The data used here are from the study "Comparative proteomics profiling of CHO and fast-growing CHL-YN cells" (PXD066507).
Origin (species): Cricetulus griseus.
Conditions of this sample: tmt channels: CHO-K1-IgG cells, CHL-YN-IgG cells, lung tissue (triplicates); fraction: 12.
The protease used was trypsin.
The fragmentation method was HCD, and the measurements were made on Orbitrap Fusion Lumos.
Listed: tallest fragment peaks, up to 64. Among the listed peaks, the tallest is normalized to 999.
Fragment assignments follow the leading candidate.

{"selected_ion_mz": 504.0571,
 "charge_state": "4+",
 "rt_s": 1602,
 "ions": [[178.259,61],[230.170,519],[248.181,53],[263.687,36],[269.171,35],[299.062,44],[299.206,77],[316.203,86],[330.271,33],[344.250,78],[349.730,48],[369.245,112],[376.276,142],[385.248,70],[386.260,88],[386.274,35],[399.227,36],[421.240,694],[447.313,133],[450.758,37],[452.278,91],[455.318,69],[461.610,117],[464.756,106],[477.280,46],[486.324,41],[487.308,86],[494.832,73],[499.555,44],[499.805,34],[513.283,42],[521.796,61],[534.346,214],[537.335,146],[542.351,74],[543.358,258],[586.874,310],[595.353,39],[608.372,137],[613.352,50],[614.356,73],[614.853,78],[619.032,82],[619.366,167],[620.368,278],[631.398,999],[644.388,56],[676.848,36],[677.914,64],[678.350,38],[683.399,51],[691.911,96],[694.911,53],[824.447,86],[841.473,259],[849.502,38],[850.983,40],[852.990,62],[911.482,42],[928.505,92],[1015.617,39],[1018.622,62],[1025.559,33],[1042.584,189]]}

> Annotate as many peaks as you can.
376.276 y1; 447.313 y2; 534.346 y3; 631.398 y4; 316.203 y4++; 494.832 y5++; 543.358 y6++; 586.874 y7++; 644.388 y8++; 694.911 y9++; 386.274 b1; 841.473 b6; 421.240 b6++; 928.505 b7; 464.756 b7++; 1025.559 b8; 513.283 b8++; 691.911 b9++; 461.610 b9+++; 537.335 b3-NH3; 269.171 b3-NH3++; 608.372 b4-NH3; 824.447 b6-NH3; 911.482 b7-NH3; 683.399 b9-NH3++; 499.555 precursor-H2O++++; 499.805 precursor-NH3++++; 455.318 int. PK[TMT6plex]; 542.351 int. SPK[TMT6plex]; 230.170 tag ion

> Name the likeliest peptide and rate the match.
[TMT6plex]-RPAATDSPK[TMT6plex]PSAK[TMT6plex]
Assignment confidence: 99%

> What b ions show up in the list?
b1, b6, b7, b8 and b9.

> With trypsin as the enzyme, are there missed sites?
No, none.

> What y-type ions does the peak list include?
y1, y2, y3, y4, y5, y6, y7, y8 and y9.